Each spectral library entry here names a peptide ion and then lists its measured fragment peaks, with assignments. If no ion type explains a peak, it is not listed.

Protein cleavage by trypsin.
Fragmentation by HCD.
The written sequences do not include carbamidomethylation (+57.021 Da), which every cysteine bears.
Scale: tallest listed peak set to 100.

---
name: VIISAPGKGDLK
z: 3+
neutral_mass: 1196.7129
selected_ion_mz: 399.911
Mz: [129.102, 130.086, 131.081, 147.113, 159.077, 173.129, 183.113, 185.165, 199.180, 201.124, 213.160, 227.175, 242.186, 260.197, 283.176, 357.710, 393.227, 432.246, 436.745, 455.224, 493.286, 568.308, 617.364, 696.400, 714.414, 785.449, 872.480]
relInt: [30.1, 12.4, 3.8, 23.7, 3.4, 12.8, 25.5, 100.0, 29.4, 11.3, 27.4, 6.8, 3.4, 53.1, 11.4, 49.8, 13.3, 7.0, 16.8, 30.5, 13.8, 12.5, 11.7, 3.8, 68.8, 16.8, 42.9]
annotation: ["y(1)-H2O", "y(1)-NH3", "SA-CO internal", "y(1)", "SA internal", "IS-CO internal", "IS-H2O internal", "a(2)", "II-CO internal", "IS internal", "b(2)", "II internal", "y(2)-H2O", "y(2)", "PGK internal", "y(7)++", "y(8)++", "y(4)", "y(9)++", "PGKGD internal", "y(10)++", "PGKGDL internal", "y(6)", "y(7)-H2O", "y(7)", "y(8)", "y(9)"]
Confidence: 99%

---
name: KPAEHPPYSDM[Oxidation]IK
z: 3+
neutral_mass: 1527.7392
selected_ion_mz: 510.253
Mz: [129.102, 130.086, 136.075, 147.113, 267.107, 298.138, 338.143, 435.200, 451.732, 483.733, 504.247, 504.576, 545.284, 546.270, 552.260, 560.234, 561.762, 563.294, 609.289, 668.829, 700.829, 708.351, 772.357, 869.405, 902.461, 966.458]
relInt: [100.0, 18.1, 12.3, 34.9, 17.6, 18.6, 12.5, 65.8, 40.6, 99.2, 10.4, 12.8, 15.4, 18.4, 11.8, 12.4, 13.4, 60.8, 16.5, 53.7, 68.9, 11.3, 10.2, 47.5, 54.1, 76.8]
annotation: ["y(1)-H2O", "y(1)-NH3", "imm(Y)", "y(1)", "EH internal", "PAE internal", "AEH internal", "y(7)++", "b(8)-H2O++", "y(8)++", "b(9)++", "precursor-NH3+++", "b(5)-H2O", "b(5)-NH3", "y(9)++", "PPYSD internal", "b(10)++", "b(5)", "y(5)", "y(12)-CH4SO++", "y(12)++", "y(6)-CH4SO", "y(6)", "y(7)", "b(8)-H2O", "y(8)"]
Confidence: 99%

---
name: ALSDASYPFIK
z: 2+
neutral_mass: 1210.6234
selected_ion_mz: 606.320
Mz: [120.081, 129.102, 130.087, 136.076, 147.113, 157.133, 173.128, 175.071, 185.128, 201.124, 203.066, 244.166, 245.129, 260.197, 272.160, 274.103, 358.213, 369.173, 387.188, 504.318, 667.384, 754.411, 825.450, 940.470, 1009.489, 1027.507]
relInt: [2.0, 7.9, 2.3, 9.7, 9.1, 100.0, 5.4, 2.2, 37.8, 5.1, 6.8, 1.8, 12.7, 7.1, 5.2, 6.2, 4.9, 2.2, 1.9, 60.2, 15.4, 21.7, 27.6, 17.4, 2.8, 69.5]
annotation: ["imm(F)", "y(1)-H2O", "y(1)-NH3", "imm(Y)", "y(1)", "a(2)", "LS-CO internal", "SD-CO internal", "b(2)", "LS internal", "SD internal", "a(3)", "PF internal", "y(2)", "b(3)", "SDA internal", "PFI internal", "b(4)-H2O", "b(4)", "y(4)", "y(5)", "y(6)", "y(7)", "y(8)", "y(9)-H2O", "y(9)"]
Confidence: 99%

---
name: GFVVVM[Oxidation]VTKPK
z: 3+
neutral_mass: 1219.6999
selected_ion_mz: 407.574
Mz: [120.081, 129.102, 130.086, 147.113, 171.149, 173.128, 177.102, 199.144, 201.123, 205.097, 244.166, 247.110, 360.210, 377.745, 409.743, 459.278, 473.308, 508.813, 572.378, 655.413, 719.411, 754.487, 818.482]
relInt: [100.0, 80.0, 14.2, 27.8, 47.6, 10.7, 86.7, 28.5, 14.7, 25.0, 20.1, 12.1, 10.2, 8.5, 23.5, 11.6, 11.8, 8.2, 17.6, 13.0, 26.0, 10.6, 19.8]
annotation: ["imm(F)", "y(1)-H2O", "y(1)-NH3", "y(1)", "VV-CO internal", "VT-CO internal", "a(2)", "VV internal", "VT internal", "b(2)", "y(2)", "VM[Oxidation] internal", "y(6)++", "y(7)-CH4SO++", "y(7)++", "y(8)++", "y(4)", "y(9)++", "y(5)", "y(6)-CH4SO", "y(6)", "y(7)-CH4SO", "y(7)"]
Confidence: 99%

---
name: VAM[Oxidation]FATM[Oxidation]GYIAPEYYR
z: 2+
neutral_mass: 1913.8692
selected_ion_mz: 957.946
Mz: [120.081, 136.076, 171.113, 175.119, 219.081, 254.151, 267.116, 295.111, 318.148, 338.184, 366.147, 437.189, 465.219, 501.246, 536.256, 727.341, 798.378, 911.464, 940.428, 1074.530, 1131.548, 1214.583, 1278.578, 1315.634, 1379.628, 1386.674, 1450.663, 1597.718]
relInt: [9.4, 7.3, 11.5, 20.1, 9.3, 6.7, 7.9, 10.6, 26.6, 8.3, 16.7, 7.3, 6.4, 16.2, 9.2, 100.0, 80.5, 42.1, 9.4, 18.9, 70.6, 22.0, 20.8, 44.7, 29.5, 22.0, 19.7, 10.0]
annotation: ["imm(F)", "imm(Y)", "b(2)", "y(1)", "AM[Oxidation] internal", "b(3)-CH4SO", "M[Oxidation]F-CO internal", "M[Oxidation]F internal", "b(3)", "y(2)", "AM[Oxidation]F internal", "AM[Oxidation]FA internal", "b(4)", "y(3)", "b(5)", "y(5)", "y(6)", "y(7)", "b(9)-CH4SO", "y(8)", "y(9)", "y(10)-CH4SO", "y(10)", "y(11)-CH4SO", "y(11)", "y(12)-CH4SO", "y(12)", "y(13)"]
Confidence: 99%